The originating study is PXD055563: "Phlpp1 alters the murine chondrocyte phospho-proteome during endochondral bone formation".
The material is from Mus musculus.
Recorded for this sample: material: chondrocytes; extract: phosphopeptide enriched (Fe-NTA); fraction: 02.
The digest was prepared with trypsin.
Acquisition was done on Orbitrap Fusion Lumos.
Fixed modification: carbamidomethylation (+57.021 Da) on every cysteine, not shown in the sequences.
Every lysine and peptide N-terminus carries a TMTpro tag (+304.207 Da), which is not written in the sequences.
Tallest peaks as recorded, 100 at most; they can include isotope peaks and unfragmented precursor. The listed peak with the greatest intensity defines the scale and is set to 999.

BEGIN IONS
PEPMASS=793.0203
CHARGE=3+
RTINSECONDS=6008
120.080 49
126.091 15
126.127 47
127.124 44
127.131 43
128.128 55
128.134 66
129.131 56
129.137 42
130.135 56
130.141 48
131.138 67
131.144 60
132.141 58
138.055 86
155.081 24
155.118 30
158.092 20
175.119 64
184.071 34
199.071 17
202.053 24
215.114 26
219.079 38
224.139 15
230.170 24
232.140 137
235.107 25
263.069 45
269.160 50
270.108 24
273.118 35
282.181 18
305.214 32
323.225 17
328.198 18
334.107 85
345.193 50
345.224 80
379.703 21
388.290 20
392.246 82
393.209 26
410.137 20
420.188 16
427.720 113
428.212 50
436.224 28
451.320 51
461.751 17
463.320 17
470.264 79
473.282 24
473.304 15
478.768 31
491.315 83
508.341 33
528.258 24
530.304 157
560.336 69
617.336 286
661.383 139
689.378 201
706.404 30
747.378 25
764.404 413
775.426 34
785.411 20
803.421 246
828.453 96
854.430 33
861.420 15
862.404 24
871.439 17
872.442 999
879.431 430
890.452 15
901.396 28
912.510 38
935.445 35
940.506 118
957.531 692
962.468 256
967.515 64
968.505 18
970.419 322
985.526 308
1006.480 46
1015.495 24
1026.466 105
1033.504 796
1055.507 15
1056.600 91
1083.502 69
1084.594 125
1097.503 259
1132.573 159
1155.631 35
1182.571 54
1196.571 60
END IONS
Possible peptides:
* SVS[Phospho]ENS[Phospho]LVAM[Oxidation]DFSGQIGR, 99%
Modifications: phosphorylation on S3, phosphorylation on S6 and oxidation on M10; Formula: C87[13C]7H156N24[15N]2O39P2S; Theoretical neutral mass: 2376.0394 Da; Precursor error: -0.2 ppm; Cleavages seen: 14 of 17; Protein: Growth factor receptor-bound protein 10 (Grb10, Q60760); Observed mass: 2376.039 Da; Residues whose order the peaks leave open: S3-N5, S6-L7
Marked peaks: 175.119 -> y1 +R, 232.140 -> y2 +G, 345.224 -> y3 +I, 473.282 -> y4 +Q, 530.304 -> y5 +G, 617.336 -> y6 +S, 764.404 -> y7 +F, 879.431 -> y8 +D, 1026.466 -> y9 +M[Oxidation], 1097.503 -> y10 +A, 1196.571 -> y11 +V, 392.246 -> b1 +S, 491.315 -> b2 +V, 901.396 -> b5 +S[Phospho]EN, 158.092 -> y1-NH3, 215.114 -> y2-NH3, 328.198 -> y3-NH3, 747.378 -> y7-NH3, 861.420 -> y8-H2O, 862.404 -> y8-NH3, 962.468 -> y9-CH4SO, 1033.504 -> y10-CH4SO, 1132.573 -> y11-CH4SO, 473.304 -> b2-H2O, 560.336 -> b3-H3PO4, 689.378 -> b4-H3PO4, 803.421 -> b5-H3PO4, 970.419 -> b6-H3PO4, 1083.502 -> b7-H3PO4, 1182.571 -> b8-H3PO4, 463.320 -> a2, 273.118 -> int SGQ, 334.107 -> int AM[Oxidation]D, 410.137 -> int M[Oxidation]DF, 420.188 -> int FSGQ, 120.080 -> immonium F, 305.214 -> cleaved tag, 126.127 -> reporter, 127.124 -> reporter, 127.131 -> reporter, 128.128 -> reporter, 128.134 -> reporter, 129.131 -> reporter, 129.137 -> reporter, 130.135 -> reporter, 130.141 -> reporter, 131.138 -> reporter, 131.144 -> reporter, 132.141 -> reporter